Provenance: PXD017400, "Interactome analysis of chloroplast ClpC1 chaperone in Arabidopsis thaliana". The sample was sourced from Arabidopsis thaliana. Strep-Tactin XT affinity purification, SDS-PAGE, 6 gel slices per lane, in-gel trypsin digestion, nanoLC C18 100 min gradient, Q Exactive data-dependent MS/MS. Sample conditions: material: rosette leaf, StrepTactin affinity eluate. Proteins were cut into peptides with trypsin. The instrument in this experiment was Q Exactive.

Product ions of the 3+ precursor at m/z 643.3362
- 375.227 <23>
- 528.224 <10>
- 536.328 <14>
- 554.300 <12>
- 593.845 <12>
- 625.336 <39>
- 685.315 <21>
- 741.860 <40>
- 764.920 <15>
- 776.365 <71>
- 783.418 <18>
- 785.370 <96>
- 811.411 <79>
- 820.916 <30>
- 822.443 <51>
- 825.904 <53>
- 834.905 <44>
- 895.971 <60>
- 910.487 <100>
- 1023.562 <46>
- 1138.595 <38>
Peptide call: HFDQVDDQDRLLSVLK
Confidence: near certain
Mass error: +3.5 ppm
Backbone bonds with an ion: 10 of 15
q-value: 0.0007
Precursor neutral mass: 1926.987 Da
Annotated peaks:
b4	528.22
y9^2+	536.33
y10^2+	593.85
b11^2+	685.32
b12^2+	741.86
y13^2+	764.92
b13-H2O^2+	776.37
b13^2+	785.37
y14^2+	822.44
b14-H2O^2+	825.90
b14^2+	834.91
y15^2+	895.97